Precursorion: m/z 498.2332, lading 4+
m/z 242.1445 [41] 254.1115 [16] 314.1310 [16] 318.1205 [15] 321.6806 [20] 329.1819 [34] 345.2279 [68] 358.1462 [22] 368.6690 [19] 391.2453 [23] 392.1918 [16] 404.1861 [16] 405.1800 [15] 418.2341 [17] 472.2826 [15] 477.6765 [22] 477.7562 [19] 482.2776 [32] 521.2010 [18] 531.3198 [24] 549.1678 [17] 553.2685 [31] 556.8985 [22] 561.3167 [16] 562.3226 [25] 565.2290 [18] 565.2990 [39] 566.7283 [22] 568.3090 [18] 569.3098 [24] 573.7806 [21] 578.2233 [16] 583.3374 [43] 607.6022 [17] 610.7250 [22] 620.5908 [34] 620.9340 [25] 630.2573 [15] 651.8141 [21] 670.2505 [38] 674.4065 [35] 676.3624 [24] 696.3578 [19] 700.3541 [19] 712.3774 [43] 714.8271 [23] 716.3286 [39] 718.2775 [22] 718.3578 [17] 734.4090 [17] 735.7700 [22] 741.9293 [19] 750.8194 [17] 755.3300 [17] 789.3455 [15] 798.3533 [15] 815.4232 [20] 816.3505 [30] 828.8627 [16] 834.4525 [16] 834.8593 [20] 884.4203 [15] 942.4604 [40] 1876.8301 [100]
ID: LGYNNEHGYETETHIGR, 99%
Mods: none
Precursor error: +3.0 ppm
Share of listed intensity explained: 26%
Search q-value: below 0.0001
Source protein: Multicopper oxidase, type 3 (Fjoh_0192, A5FNJ2)
Species: Flavobacterium johnsoniae
Neutral mass: 1988.904 Da
Peak identities: 345.23 y3; 482.28 y4; 583.34 y5; 712.38 y6; 942.46 y8; 553.27 y9^2; 714.83 y12^2; 828.86 y14^2; 1876.83 y16; 521.20 internal YNNE

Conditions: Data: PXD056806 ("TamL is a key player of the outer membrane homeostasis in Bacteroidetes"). The sample analysed here came from Flavobacterium johnsoniae. Experimental condition: medium: CYE medium. The enzyme used for digestion was trypsin. Note that the instrument was timsTOF Pro.